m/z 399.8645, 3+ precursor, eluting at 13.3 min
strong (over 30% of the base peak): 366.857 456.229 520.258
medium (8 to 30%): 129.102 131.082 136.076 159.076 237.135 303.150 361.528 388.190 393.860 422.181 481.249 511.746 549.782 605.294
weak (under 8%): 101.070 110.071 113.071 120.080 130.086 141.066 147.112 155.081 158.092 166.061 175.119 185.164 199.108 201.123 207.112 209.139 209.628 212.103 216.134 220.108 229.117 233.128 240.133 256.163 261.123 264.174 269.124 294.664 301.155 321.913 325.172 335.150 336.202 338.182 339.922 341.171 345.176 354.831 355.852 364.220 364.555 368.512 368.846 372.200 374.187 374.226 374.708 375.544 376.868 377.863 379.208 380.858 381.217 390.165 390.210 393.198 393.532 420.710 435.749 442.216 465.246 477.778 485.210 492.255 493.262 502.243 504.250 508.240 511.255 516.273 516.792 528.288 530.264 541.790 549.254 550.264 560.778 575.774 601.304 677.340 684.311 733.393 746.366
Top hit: GTQARYVSC(cam)R, 99%
Chemical formula: C48H80N18O16S
Calculated mass: 1196.5720 Da
Mass error: -0.3 ppm
Share of listed intensity explained: 42%
Cleavages seen: 9 of 9
Precursor neutral mass: 1196.572 Da
Order taken from the database: none
Identified fragments:
101.07 imm(Q)
131.08 a2
136.08 imm(Y)
141.07 b2-H2O
158.09 y1-NH3
159.08 b2
175.12 y1
269.12 b3-H2O
335.15 y2
380.86 y9 3+
393.86 parent-H2O 3+
420.71 y6 2+
422.18 y3
456.23 y7 2+
511.26 y8-H2O 2+
511.75 y8-NH3 2+
520.26 y8 2+
677.34 b6
684.31 y5

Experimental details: Fragmentation mode: HCD. The peptides are synthetic standards.